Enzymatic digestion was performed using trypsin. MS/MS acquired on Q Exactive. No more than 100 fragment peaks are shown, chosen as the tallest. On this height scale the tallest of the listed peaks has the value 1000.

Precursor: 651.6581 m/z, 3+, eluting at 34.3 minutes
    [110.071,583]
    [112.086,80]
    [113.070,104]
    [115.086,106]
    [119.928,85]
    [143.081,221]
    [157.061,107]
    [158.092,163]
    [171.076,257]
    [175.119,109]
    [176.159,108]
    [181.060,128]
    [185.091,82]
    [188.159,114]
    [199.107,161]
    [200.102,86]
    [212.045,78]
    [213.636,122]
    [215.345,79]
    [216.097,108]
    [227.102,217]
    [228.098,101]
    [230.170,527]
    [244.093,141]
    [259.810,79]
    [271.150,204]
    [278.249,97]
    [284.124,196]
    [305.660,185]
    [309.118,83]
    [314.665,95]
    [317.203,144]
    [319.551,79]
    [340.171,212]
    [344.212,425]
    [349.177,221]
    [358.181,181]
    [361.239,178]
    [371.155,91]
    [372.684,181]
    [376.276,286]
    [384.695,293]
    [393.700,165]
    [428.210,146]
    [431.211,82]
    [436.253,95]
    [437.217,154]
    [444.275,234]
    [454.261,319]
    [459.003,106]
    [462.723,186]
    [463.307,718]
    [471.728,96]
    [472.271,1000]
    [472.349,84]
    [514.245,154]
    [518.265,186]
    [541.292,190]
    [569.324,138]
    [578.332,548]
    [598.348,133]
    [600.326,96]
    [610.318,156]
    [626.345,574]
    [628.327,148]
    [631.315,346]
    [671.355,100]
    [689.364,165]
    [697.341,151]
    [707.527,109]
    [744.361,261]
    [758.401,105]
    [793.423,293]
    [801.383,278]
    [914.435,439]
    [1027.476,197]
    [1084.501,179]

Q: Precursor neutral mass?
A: Neutral mass: 1951.952 Da; formula: (m/z − 1.00728) × 3.

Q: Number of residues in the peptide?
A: 15 residues in total.

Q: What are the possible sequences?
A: [TMT6plex]-SHSSSASSAESQDSK[TMT6plex]
Reliability: near certain, 99%
Competing matches: n/a

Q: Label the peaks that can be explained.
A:
ion	m/z
y1 +K[TMT6plex]	376.28
y2 +S	463.31
y3 +D	578.33
y5 +SQ	793.42
b1 +[TMT6plex]-S	317.20
b2 +H	454.26
b3 +S	541.29
b3(2+)	271.15
b4 +S	628.33
b4(2+)	314.67
b5(2+) +S	358.18
b6(2+) +A	393.70
b7(2+) +S	437.22
y4-NH3	689.36
b2-H2O	436.25
b4-H2O	610.32
b4-H2O(2+)	305.66
b5-H2O	697.34
b5-H2O(2+)	349.18
b6-H2O(2+)	384.70
b7-H2O(2+)	428.21
b8-H2O(2+)	471.73
a4	600.33
H immonium	110.07
intact tag	230.17

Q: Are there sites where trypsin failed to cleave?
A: The peptide contains none.

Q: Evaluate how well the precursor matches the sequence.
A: Taking 651.6569 as the calculated m/z, the error equals +1.8 ppm.

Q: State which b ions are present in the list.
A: b1, b2, b3, b4, b5, b6 and b7.